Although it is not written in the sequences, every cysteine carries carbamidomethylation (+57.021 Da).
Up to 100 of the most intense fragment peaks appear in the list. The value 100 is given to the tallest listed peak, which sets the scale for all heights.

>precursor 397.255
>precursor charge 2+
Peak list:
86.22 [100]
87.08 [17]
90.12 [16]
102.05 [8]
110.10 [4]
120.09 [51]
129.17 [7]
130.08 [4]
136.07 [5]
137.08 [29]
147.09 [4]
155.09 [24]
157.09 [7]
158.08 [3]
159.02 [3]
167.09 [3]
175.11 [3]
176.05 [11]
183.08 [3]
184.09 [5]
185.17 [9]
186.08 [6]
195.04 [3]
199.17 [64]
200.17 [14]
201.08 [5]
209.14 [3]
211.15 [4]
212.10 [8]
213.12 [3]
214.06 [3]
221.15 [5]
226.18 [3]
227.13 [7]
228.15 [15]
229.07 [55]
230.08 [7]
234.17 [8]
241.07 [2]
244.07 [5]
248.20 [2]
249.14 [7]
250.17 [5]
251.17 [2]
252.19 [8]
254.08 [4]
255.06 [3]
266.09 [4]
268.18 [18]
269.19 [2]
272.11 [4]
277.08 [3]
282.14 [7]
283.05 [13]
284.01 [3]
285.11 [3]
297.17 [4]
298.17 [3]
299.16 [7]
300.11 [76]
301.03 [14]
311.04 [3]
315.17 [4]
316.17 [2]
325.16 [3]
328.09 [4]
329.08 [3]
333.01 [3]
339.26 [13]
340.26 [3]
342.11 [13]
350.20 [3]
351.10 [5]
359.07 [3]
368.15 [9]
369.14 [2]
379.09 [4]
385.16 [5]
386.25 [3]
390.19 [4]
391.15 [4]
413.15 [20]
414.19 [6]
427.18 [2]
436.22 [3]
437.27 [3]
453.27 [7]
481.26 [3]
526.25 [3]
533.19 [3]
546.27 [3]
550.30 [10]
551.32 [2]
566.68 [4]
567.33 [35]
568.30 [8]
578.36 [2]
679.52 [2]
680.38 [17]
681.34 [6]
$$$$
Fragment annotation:
y1-H2O+: 137.08
y1+: 155.09
a2+: 199.17
b2-H2O+: 209.14
y2+: 268.18
y3+: 339.26
y4+: 453.27
b5+: 526.25
y5-NH3+: 550.30
y5-NH3+ 13C: 551.32
y5+: 567.33
y5+ 13C: 568.30
y6+: 680.38
y6+ 13C: 681.34
Possible sequences:
1. LINNAIK(+8.01): 0.99
Mods: a heavy SILAC label on K7
Monoisotopic mass: 792.4949 Da
Intensity explained: 25%
Order taken from the database: none

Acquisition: Material from Homo sapiens was analysed. Acquired on Orbitrap Fusion. Expect fragment mass errors of up to 0.5 m/z.